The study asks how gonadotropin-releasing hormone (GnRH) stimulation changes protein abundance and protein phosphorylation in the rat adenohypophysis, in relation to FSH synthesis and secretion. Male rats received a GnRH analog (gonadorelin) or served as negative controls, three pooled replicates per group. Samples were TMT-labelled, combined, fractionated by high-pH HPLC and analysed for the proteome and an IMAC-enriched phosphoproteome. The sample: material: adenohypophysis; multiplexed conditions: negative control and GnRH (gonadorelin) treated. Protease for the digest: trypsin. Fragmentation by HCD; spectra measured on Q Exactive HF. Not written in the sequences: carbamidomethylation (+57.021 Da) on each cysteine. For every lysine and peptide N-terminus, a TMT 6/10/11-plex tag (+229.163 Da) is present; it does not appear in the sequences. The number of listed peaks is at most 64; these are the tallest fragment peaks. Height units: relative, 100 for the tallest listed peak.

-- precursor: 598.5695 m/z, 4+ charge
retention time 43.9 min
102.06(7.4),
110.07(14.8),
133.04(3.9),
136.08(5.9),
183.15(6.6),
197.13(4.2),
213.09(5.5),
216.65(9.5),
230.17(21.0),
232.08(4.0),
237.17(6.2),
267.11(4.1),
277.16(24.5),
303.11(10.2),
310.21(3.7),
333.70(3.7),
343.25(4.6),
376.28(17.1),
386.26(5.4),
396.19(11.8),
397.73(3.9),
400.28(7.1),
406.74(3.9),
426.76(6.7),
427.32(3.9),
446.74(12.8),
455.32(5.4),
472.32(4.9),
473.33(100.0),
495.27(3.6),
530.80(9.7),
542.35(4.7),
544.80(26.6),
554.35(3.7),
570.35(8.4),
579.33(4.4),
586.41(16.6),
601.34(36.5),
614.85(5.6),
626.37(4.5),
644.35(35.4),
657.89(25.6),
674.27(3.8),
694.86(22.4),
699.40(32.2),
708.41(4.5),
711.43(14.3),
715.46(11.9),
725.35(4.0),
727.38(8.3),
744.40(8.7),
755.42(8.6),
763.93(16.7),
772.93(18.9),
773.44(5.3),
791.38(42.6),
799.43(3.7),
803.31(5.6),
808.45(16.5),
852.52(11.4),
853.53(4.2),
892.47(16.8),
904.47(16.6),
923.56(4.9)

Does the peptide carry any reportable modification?
Yes. Reportable: oxidation on M5.

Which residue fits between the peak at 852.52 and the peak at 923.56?
The spacing of 71.04 matches alanine (A), whose residue mass is 71.04.

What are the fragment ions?
mz,ion
376.28,y1
473.33,y2
237.17,y2++
586.41,y3
715.46,y4
852.52,y5
426.76,y5++
923.56,y6
579.33,y8++
614.85,y9++
694.86,y10++
744.40,y11++
343.25,b1
644.35,b4
791.38,b5
904.47,b6
455.32,y2-H2O
727.38,b5-CH4SO
232.08,int(CA)
267.11,int(HE)
303.11,int(CAA)
102.06,imm E
110.07,imm H
133.04,imm C(cam)
136.08,imm Y
230.17,whole tag

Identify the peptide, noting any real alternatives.
IEGDM[+15.9949]IVCAAYAHELPK (confidence 0.99)